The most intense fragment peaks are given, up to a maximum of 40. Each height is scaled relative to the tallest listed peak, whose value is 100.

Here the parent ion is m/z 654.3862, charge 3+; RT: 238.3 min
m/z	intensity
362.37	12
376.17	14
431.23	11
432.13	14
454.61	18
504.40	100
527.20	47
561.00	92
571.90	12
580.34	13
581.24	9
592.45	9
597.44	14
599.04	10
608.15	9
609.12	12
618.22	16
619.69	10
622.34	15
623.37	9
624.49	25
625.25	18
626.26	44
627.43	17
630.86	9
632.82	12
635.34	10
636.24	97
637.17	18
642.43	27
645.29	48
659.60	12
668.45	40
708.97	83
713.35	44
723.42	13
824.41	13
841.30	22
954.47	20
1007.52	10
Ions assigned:
376.17,y1+ +K(+229.16)
527.20,y2+ +C(+47.98)
626.26,y3+ +V
713.35,y4+ +S
841.30,y5+ +Q
954.47,y6+ +L
619.69,y9++ +GQV
723.42,b5+
1007.52,b8+ +GQV
504.40,b8++
561.00,b9++ +L
668.45,b11++ +QS
708.97,b12-H2O++
627.43,y3+ iso1
Ranked matches:
1) (+229.16)-AIPIVGQVLQSVC(+47.98)K(+229.16) 0.90
Mods: a TMT 6/10/11-plex tag on the N-terminus, trioxidation on C13 and a TMT 6/10/11-plex tag on K14; Elemental formula: C81[13C]8H155N19[15N]2O25S; Calculated monoisotopic mass: 1960.1433 Da; Precursor error: -3.3 ppm; Cleavages seen: 7 of 13; Protein: Microsomal triglyceride transfer protein large subunit (Mttp, D4A1W8); Location: 286-299; Measured neutral mass: 1960.137 Da

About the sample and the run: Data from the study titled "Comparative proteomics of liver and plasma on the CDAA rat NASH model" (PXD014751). Source species: Rattus norvegicus. The enzyme used for digestion was trypsin. The instrument in this experiment was Orbitrap Fusion Lumos; ions were fragmented by CID. Fragment masses are of low resolution, good to about 0.5 m/z.